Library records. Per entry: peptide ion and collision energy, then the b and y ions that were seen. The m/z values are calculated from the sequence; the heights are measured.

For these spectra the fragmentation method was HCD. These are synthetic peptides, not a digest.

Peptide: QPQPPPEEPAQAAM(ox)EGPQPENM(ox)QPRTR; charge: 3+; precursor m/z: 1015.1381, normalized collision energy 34
175.119 237 y1
226.119 999 b2
276.167 129 y2
329.193 58 y5(2+)
354.177 910 b3
402.711 89 y6(2+)
451.230 90 b4
459.732 176 y7(2+)
529.320 165 y4
572.780 185 y9(2+)
713.846 357 y12(2+)
887.404 123 y15(2+)
918.457 94 y7
922.923 116 y16(2+)
1070.997 522 y19(2+)
1071.510 855 b10
1135.518 297 y20(2+)
1144.553 84 y9
1248.566 539 y22(2+)
1272.611 96 y10
1297.092 463 y23(2+)
1345.619 545 y24(2+)
1369.664 363 y11
1409.648 128 y25(2+)
1426.686 110 y12

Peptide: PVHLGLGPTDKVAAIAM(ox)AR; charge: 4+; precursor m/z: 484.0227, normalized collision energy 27
175.119 40 y1
197.099 16 y3(2+)
197.128 27 b2
224.139 31 b4(2+)
232.618 116 y4(2+)
246.156 88 y2
252.650 93 b5(2+)
289.160 122 y5(2+)
309.192 63 b6(2+)
324.679 25 y6(2+)
334.187 159 b3
337.703 116 b7(2+)
360.197 15 y7(2+)
386.229 26 b8(2+)
393.191 249 y3
405.568 23 b12(3+)
420.564 290 y12(3+)
429.247 45 b13(3+)
436.753 20 b9(2+)
439.571 18 y13(3+)
447.271 67 b4
452.926 17 b14(3+)
464.229 999 y4
473.779 49 y9(2+)
494.267 40 b10(2+)
504.293 385 b5
531.292 70 y10(2+)
558.314 78 b11(2+)
577.313 299 y5
579.654 18 y17(3+)
581.816 147 y11(2+)
607.848 95 b12(2+)
612.677 26 y18(3+)
617.377 230 b6
630.342 367 y12(2+)
643.367 165 b13(2+)
648.350 253 y6
658.853 360 y13(2+)
674.398 288 b7
678.885 681 b14(2+)
715.395 43 y14(2+)
719.387 334 y7
735.427 77 b15(2+)
743.906 56 y15(2+)
770.946 16 b16(2+)
771.451 25 b8
818.455 112 y8
872.499 25 b9
987.526 69 b10

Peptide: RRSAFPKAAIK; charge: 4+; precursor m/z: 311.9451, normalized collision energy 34
147.113 739 y1
157.108 85 b2(2+)
200.624 296 b3(2+)
236.143 820 b4(2+)
260.197 403 y2
305.515 135 b8(3+)
309.677 999 b5(2+)
329.195 62 b9(3+)
331.234 217 y3
358.204 148 b6(2+)
400.242 51 b3
402.271 292 y4
422.251 417 b7(2+)
457.770 148 b8(2+)
471.279 225 b4
493.288 43 b9(2+)
618.347 92 b5

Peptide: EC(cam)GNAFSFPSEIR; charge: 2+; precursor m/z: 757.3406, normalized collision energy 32
175.119 292 y1
288.203 257 y2
290.081 85 b2
417.246 42 y3
504.278 75 y4
532.182 92 b5
584.293 151 y10(2+)
601.330 999 y5
748.399 506 y6
835.431 975 y7
982.499 854 y8
1053.536 344 y9
1167.579 75 y10
1224.601 336 y11

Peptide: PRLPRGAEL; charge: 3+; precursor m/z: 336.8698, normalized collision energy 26
127.584 1 b2(2+)
132.102 136 y1
184.126 1 b3(2+)
254.161 30 b2
310.703 32 b5(2+)
339.214 53 b6(2+)
367.245 8 b3
374.732 395 b7(2+)
439.254 999 b8(2+)

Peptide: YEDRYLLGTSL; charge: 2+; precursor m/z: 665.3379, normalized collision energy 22
132.102 86 y1
219.134 835 y2
293.113 90 b2
320.182 113 y3
377.203 223 y4
408.140 12 b3
420.698 15 b6(2+)
477.240 32 b7(2+)
490.287 236 y5
505.751 47 b8(2+)
556.275 206 b9(2+)
564.241 34 b4
599.791 145 b10(2+)
603.371 38 y6
727.305 51 b5
766.435 18 y7
840.389 431 b6
922.536 16 y8
953.473 999 b7
1010.494 306 b8
1037.563 118 y9
1111.542 695 b9
1166.605 17 y10
1198.574 125 b10

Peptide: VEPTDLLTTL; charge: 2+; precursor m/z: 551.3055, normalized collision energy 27
132.102 999 y1
229.118 793 b2
233.150 950 y2
334.197 289 y3
655.330 523 b6
768.414 524 b7
869.461 316 b8
873.493 322 y8

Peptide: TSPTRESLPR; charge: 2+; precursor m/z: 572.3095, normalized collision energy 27
175.119 708 y1
189.087 270 b2
272.172 376 y2
472.288 999 y4
478.270 684 y8(2+)
521.786 163 y9(2+)
543.289 182 b5
601.330 254 y5
672.331 669 b6
759.363 135 b7
872.447 785 b8
969.500 391 b9

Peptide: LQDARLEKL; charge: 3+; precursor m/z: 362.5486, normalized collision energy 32
132.102 969 y1
242.150 229 b2
260.197 808 y2
329.716 88 y5(2+)
357.177 179 b3
365.235 479 y6(2+)
389.239 137 y3
422.748 378 y7(2+)
477.772 999 b8(2+)
486.777 155 y8(2+)
502.324 89 y4
584.315 232 b5
658.425 117 y5
729.462 689 y6
826.442 97 b7
844.489 662 y7